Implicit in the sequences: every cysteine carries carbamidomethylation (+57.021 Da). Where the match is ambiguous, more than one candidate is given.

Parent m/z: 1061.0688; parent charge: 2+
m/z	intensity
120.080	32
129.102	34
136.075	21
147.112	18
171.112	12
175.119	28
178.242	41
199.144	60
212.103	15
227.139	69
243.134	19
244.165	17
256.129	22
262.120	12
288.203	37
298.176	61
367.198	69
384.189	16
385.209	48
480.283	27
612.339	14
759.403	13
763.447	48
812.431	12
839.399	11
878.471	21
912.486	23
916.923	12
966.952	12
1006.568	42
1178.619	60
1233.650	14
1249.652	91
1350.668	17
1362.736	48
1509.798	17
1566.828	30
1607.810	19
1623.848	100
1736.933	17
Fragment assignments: Imm-F at 120.08, internal IG at 171.11, y1 at 175.12, a2 at 199.14, b2 at 227.14, internal NF at 262.12, y2 at 288.20, b3 at 298.18, b4-H2O at 367.20, b4 at 385.21, b5-H2O at 480.28, b7 at 612.34, b8 at 759.40, y6 at 763.45, y15++ at 812.43, y7 at 878.47, y17++ at 912.49, y8 at 1006.57, y10 at 1178.62, y11 at 1249.65, y12 at 1362.74, y13 at 1509.80, y14 at 1566.83, y15 at 1623.85, y16 at 1736.93
Peptide: [+26.0157]-SLASIGGFIAGDKDTINFLR
Posterior probability: 85%
Close rivals: nothing close
PTMs: an acetaldehyde adduct on the N-terminus
Mass error: -1.7 ppm
Explained intensity: 78%
Bonds covered: 14 of 19
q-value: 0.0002
Residues the ladder does not order: S1-L2, G11-D12, T15-F18

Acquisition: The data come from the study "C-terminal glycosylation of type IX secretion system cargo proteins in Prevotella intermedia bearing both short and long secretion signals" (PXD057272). This one is from Prevotella intermedia ATCC 25611 = DSM 20706. Conditions of this sample: strain: ATCC 25611; medium: brain-heart infusion and tryptic soy broth with hemin, vitamin K and cysteine; time: 24 h growth. Enzyme used for proteolysis: trypsin. The instrument in this experiment was Orbitrap Fusion Lumos.